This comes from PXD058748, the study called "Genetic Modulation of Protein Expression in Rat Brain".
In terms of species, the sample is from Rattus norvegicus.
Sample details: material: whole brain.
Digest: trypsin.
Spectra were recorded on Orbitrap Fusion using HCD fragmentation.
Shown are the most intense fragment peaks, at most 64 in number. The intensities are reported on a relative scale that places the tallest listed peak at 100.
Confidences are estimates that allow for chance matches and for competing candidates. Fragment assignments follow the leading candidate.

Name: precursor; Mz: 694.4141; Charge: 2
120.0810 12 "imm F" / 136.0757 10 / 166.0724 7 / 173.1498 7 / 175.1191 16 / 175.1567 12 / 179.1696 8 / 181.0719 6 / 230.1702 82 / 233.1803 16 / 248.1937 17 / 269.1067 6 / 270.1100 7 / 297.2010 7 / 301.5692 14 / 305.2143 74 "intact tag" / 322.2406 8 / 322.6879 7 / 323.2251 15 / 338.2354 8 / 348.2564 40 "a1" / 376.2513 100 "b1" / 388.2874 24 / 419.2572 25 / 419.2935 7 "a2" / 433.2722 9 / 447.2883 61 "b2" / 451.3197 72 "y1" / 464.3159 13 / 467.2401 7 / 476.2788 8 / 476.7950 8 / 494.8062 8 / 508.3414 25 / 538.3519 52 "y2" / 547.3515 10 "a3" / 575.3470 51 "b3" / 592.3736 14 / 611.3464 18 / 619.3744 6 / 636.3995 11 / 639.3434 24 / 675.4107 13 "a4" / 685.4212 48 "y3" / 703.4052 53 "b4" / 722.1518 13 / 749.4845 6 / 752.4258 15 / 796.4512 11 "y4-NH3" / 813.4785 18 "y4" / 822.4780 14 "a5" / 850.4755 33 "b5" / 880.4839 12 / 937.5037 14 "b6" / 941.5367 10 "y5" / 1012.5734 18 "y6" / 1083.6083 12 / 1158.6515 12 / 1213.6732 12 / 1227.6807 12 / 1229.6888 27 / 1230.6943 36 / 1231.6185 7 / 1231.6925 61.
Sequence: (tmtpro)-AAQQFSK(tmtpro) (firm, 99%)
Modifications: a TMTpro tag on the N-terminus and a TMTpro tag on K7 | Chemical formula: C50[13C]14H104N12[15N]4O17 | Precursor mass error: +1.4 ppm | Share of listed intensity explained: 51% | Bonds covered: 6 of 6 | Precursor neutral mass: 1386.814 Da